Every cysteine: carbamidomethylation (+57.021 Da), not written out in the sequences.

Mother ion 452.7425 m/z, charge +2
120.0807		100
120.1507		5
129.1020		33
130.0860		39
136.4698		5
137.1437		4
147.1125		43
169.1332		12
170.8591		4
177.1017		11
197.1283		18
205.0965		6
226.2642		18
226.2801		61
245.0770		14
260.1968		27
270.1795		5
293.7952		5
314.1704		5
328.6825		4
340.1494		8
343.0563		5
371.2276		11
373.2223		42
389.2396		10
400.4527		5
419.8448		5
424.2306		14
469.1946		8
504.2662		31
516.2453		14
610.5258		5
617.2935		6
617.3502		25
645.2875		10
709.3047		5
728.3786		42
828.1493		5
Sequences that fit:
#1 TWVEELK (confidence 0.95)
Modified residues: none | Precursor mass error: +0.3 ppm | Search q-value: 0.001 | Source protein: Chitinase domain-containing protein 1 (CHLRE_03g200650v5, A8IXP6)
Peaks accounted for:
129.1020 y1-H2O+
130.0860 y1-NH3+
147.1125 y1+
260.1968 y2+
371.2276 y3-H2O+
389.2396 y3+
516.2453 b4+
617.2935 a5+
617.3502 y5+
645.2875 b5+

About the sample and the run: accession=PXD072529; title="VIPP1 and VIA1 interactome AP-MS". The study covers Synechocystis sp. PCC 6803 and Chlamydomonas reinhardtii. Recorded for this sample: extract: co-immunoprecipitation eluate, in-gel trypsin digest. enzyme=trypsin. Ion dissociation was performed by HCD.